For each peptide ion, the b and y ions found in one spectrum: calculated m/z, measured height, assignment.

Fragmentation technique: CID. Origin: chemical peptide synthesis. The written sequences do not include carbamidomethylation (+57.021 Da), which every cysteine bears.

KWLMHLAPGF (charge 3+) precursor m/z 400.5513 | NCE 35
158.094: 1 b2(2+)
166.086: 34 y1
223.108: 2 y2
280.157: 13 b4(2+)
315.182: 1 b2
320.160: 3 y3
321.174: 1 y6(2+)
348.686: 1 b5(2+)
386.694: 2 y7(2+)
391.198: 100 y4
405.228: 1 b6(2+)
428.266: 1 b3
440.747: 7 b7(2+)
443.236: 1 y8(2+)
489.273: 9 b8(2+)
504.282: 4 y5
517.784: 90 b9(2+)
536.276: 1 y9(2+)
559.306: 1 b4
772.381: 1 y7
809.449: 1 b6
880.486: 1 b7

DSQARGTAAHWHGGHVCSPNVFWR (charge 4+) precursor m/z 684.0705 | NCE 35
203.066: 1 b2
279.635: 1 b5(2+)
304.171: 1 y4(2+)
308.146: 1 b6(2+)
331.125: 2 b3
332.493: 2 b10(3+)
361.193: 6 y5(2+)
361.198: 6 y2
394.188: 2 b8(2+)
394.520: 2 b11(3+)
402.162: 1 b4
409.719: 20 y6(2+)
434.545: 2 y10(3+)
440.206: 3 b12(3+)
453.235: 5 y7(2+)
453.552: 5 y11(3+)
459.213: 2 b13(3+)
472.559: 4 y12(3+)
478.220: 2 b14(3+)
498.236: 25 b10(2+)
508.267: 20 y3
518.246: 10 y13(3+)
523.907: 39 b15(3+)
533.250: 7 y8(2+)
556.929: 21 b16(3+)
558.263: 6 b5
580.272: 23 y14(3+)
582.785: 15 y9(2+)
591.276: 24 b11(2+)
607.335: 21 y4
610.273: 47 b17(3+)
615.284: 7 b6
639.284: 25 b18(3+)
649.638: 13 y16(3+)
651.314: 25 y10(2+)
659.805: 14 b12(2+)
671.635: 22 b19(3+)
673.317: 10 y17(3+)
688.316: 1 b13(2+)
708.336: 18 y12(2+)
709.649: 20 b20(3+)
716.332: 7 b7
716.827: 7 b14(2+)
721.378: 12 y5
742.672: 17 b21(3+)
776.865: 38 y13(2+)
785.356: 100 b15(2+)
787.369: 8 b8
791.695: 3 b22(3+)
801.719: 6 y21(3+)
818.431: 53 y6
834.891: 24 b16(2+)
844.405: 6 y22(3+)
853.721: 5 b23(3+)
858.406: 25 b9
869.905: 31 y14(2+)
873.416: 3 y23(3+)
905.463: 44 y7
914.906: 8 b17(2+)
938.434: 11 y15(2+)
958.422: 4 b18(2+)
973.953: 4 y16(2+)
995.465: 12 b10
1006.948: 1 b19(2+)
1009.471: 1 y17(2+)
1059.995: 1 y18(2+)
1063.970: 1 b20(2+)
1065.493: 32 y8
1088.506: 1 y19(2+)
1113.504: 2 b21(2+)
1164.562: 5 y9
1166.556: 1 y20(2+)
1181.545: 4 b11
1187.038: 1 b22(2+)
1202.075: 1 y21(2+)
1318.604: 1 b12
1358.642: 1 y11
1415.664: 1 y12
1432.646: 1 b14
1569.705: 1 b15
1668.774: 1 b16

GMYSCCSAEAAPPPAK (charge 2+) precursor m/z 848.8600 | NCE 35
315.203: 5 y3
352.133: 1 b3
412.255: 14 y4
426.235: 1 y9(2+)
439.165: 2 b4
509.308: 100 y5
580.345: 20 y6
599.195: 3 b5
629.781: 2 y12(2+)
651.382: 10 y7
673.297: 6 y13(2+)
754.829: 35 y14(2+)
759.226: 3 b6
780.425: 10 y8
820.349: 6 y15(2+)
851.462: 1 y9
917.295: 4 b8
938.494: 9 y10
1046.338: 6 b9
1098.525: 17 y11
1117.375: 13 b10
1188.412: 84 b11
1258.555: 10 y12
1285.465: 7 b12
1345.588: 6 y13
1382.517: 2 b13
1479.570: 1 b14
1508.651: 1 y14
1550.607: 4 b15

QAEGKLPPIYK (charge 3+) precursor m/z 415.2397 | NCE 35
147.113: 5 y1
200.103: 5 b2
212.134: 1 y3(2+)
257.635: 2 b5(2+)
260.660: 4 y4(2+)
309.186: 100 y5(2+)
310.176: 48 y2
314.177: 5 b6(2+)
329.146: 13 b3
362.703: 7 b7(2+)
365.729: 58 y6(2+)
386.167: 7 b4
423.260: 6 y3
429.776: 21 y7(2+)
458.287: 71 y8(2+)
467.771: 2 b9(2+)
514.262: 23 b5
520.313: 60 y4
522.808: 25 y9(2+)
549.303: 9 b10(2+)
558.327: 12 y10(2+)
617.366: 83 y5
627.346: 5 b6
724.399: 1 b7
730.450: 8 y6
821.452: 1 b8
915.566: 1 y8
934.536: 1 b9

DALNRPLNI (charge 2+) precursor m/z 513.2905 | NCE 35
187.071: 12 b2
246.145: 13 y2
300.155: 16 b3
334.180: 1 b6(2+)
359.229: 1 y3
363.716: 1 y6(2+)
390.722: 2 b7(2+)
414.198: 6 b4
420.259: 52 y7(2+)
447.743: 100 b8(2+)
456.282: 63 y4
570.299: 55 b5
612.383: 18 y5
667.352: 1 b6
726.426: 55 y6
780.436: 26 b7
839.510: 16 y7
894.479: 13 b8

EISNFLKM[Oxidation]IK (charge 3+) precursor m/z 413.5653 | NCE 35
147.113: 1 y1
204.120: 1 y3(2+)
243.134: 1 b2
260.197: 1 y2
268.167: 4 y4(2+)
324.709: 7 y5(2+)
330.166: 1 b3
398.243: 43 y6(2+)
444.209: 1 b4
455.265: 42 y7(2+)
490.250: 25 b8(2+)
498.781: 100 y8(2+)
546.792: 1 b9(2+)
555.323: 2 y9(2+)
591.277: 1 b5
704.361: 1 b6
979.492: 1 b8

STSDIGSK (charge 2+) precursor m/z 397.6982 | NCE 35
147.113: 1 y1
189.087: 32 b2
234.145: 1 y2
260.142: 1 y5(2+)
276.119: 1 b3
291.166: 5 y3
303.658: 1 y6(2+)
354.182: 4 y7(2+)
391.146: 1 b4
404.250: 5 y4
504.230: 2 b5
519.277: 5 y5
561.251: 1 b6
606.309: 100 y6
648.284: 1 b7
707.357: 2 y7

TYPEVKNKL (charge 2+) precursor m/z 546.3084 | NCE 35
260.197: 1 y2
265.118: 8 b2
301.205: 1 y5(2+)
362.171: 1 b3
365.727: 1 y6(2+)
374.240: 2 y3
414.253: 100 y7(2+)
416.714: 1 b7(2+)
480.761: 13 b8(2+)
491.214: 1 b4
495.785: 2 y8(2+)
502.335: 4 y4
590.282: 1 b5
601.403: 3 y5
718.377: 1 b6
730.446: 2 y6
827.499: 37 y7
832.420: 1 b7
960.515: 1 b8

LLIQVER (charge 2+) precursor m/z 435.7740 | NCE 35
175.119: 4 y1
227.175: 39 b2
266.148: 1 y4(2+)
304.162: 6 y2
322.690: 27 y5(2+)
340.259: 8 b3
379.232: 3 y6(2+)
403.230: 15 y3
468.318: 4 b4
531.289: 34 y4
567.386: 4 b5
644.373: 100 y5
696.429: 3 b6
757.457: 6 y6

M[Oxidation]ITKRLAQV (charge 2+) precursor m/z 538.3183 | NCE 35
246.145: 13 y2
261.127: 26 b2
317.182: 3 y3
323.689: 1 b5(2+)
357.735: 4 y6(2+)
362.174: 17 b3
380.231: 2 b6(2+)
408.259: 34 y7(2+)
415.749: 11 b7(2+)
430.266: 13 y4
464.801: 11 y8(2+)
479.779: 46 b8(2+)
490.269: 2 b4
586.367: 34 y5
646.370: 11 b5
714.462: 33 y6
759.455: 16 b6
815.510: 100 y7
830.492: 43 b7
928.594: 4 y8
958.550: 2 b8

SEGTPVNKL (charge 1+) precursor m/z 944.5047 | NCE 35
374.240: 9 y3
375.151: 1 b4
570.361: 100 y5
571.272: 17 b6
671.409: 4 y6
685.315: 19 b7
728.430: 52 y7
813.410: 41 b8
857.473: 3 y8